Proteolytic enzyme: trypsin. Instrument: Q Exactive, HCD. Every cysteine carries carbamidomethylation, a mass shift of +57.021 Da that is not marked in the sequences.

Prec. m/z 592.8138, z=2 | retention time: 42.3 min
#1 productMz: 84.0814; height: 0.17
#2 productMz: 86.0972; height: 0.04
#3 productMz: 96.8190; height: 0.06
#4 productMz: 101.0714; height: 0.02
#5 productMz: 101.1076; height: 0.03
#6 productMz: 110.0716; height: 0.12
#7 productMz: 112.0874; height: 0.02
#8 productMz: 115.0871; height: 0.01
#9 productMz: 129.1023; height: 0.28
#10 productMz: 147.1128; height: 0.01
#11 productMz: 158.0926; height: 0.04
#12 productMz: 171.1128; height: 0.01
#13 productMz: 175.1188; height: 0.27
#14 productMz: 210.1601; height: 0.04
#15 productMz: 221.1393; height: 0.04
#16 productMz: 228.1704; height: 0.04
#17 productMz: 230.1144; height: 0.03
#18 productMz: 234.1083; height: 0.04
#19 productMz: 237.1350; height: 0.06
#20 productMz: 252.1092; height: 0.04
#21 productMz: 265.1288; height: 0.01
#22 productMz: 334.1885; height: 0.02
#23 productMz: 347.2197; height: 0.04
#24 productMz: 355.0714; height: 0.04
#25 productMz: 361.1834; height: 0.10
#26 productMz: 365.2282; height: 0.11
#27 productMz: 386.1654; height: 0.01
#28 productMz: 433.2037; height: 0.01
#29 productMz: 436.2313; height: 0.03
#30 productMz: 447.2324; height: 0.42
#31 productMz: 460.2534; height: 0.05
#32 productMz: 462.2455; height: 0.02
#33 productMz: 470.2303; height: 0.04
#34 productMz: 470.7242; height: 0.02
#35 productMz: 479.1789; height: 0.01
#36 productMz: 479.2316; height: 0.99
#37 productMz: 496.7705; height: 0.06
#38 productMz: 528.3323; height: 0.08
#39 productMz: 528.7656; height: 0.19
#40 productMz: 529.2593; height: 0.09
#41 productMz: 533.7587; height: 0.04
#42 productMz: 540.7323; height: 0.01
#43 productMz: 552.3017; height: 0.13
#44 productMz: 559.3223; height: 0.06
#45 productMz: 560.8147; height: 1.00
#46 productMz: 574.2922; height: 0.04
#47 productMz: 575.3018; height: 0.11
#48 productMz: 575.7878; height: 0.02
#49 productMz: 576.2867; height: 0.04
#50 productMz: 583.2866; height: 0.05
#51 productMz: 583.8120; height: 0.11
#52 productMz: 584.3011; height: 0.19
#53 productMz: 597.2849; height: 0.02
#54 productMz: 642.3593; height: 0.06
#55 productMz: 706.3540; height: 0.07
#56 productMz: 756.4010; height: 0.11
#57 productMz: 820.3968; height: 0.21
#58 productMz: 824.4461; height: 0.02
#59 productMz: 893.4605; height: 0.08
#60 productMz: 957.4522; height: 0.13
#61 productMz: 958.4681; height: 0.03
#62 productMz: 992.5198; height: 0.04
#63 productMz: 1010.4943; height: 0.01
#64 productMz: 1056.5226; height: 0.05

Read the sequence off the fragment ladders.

The precursor at m/z 592.8138 with charge 2+ has a neutral mass of 1183.613 Da.

y series, C-terminal end first, starting from the mass of water plus a proton (19.018):
y1 175.1188: +156.1010 = R
y ion 361.1834: +186.0646 = a mass that would fit W, or A + D, or E + G
y ion 460.2534: +99.0700 = V
y ion 559.3223: +99.0689 = V
y ion 706.3540: +147.0317 = M(+15.99)
y ion 820.3968: +114.0428 = N
y ion 957.4522: +137.0554 = H
y ion 1056.5226: +99.0704 = V
Step from the final y ion to the whole peptide (MH+): 128.10 = K

b-ion series, N-terminus onward, starting at 1.007 (a proton):
b2 228.1704: +227.1631 = a mass that would fit K + V
b3 365.2282: +137.0578 = H
b ion 824.4461: +459.2179 = a stretch that the mass alone does not identify
From the final b ion to the whole peptide (MH+ minus water): 342.16 = a mass that would fit R + W

So far the sequence reads KVHNM(+15.99)VV<gap 186.0646>R, with masses in place of the unread parts.

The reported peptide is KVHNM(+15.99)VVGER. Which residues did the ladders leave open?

- GE: calculated 186.064, observed 186.0646
Its calculated mass is 1183.613 Da, and the precursor gives 1183.613.

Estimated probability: 99%
Interpreted peaks: 84.0814 -> K-NH3 immonium, 101.1076 -> a1, 110.0716 -> H immonium, 112.0874 -> R-NH3 immonium, 158.0926 -> y1-NH3, 175.1188 -> y1, 210.1601 -> b2-H2O, 228.1704 -> b2, 237.1350 -> int VH, 252.1092 -> int HN, 347.2197 -> b3-H2O, 361.1834 -> y3, 365.2282 -> b3, 447.2324 -> y8-CH4SO++, 460.2534 -> y4, 462.2455 -> b4-NH3, 470.2303 -> y8-H2O++, 470.7242 -> y8-NH3++, 479.2316 -> y8++, 496.7705 -> y9-CH4SO++, 528.7656 -> y9++, 559.3223 -> y5, 560.8147 -> prec-CH4SO++, 583.8120 -> prec-H2O++, 584.3011 -> prec-NH3++, 642.3593 -> y6-CH4SO, 706.3540 -> y6, 756.4010 -> y7-CH4SO, 820.3968 -> y7, 824.4461 -> b7, 893.4605 -> y8-CH4SO, 957.4522 -> y8, 992.5198 -> y9-CH4SO, 1056.5226 -> y9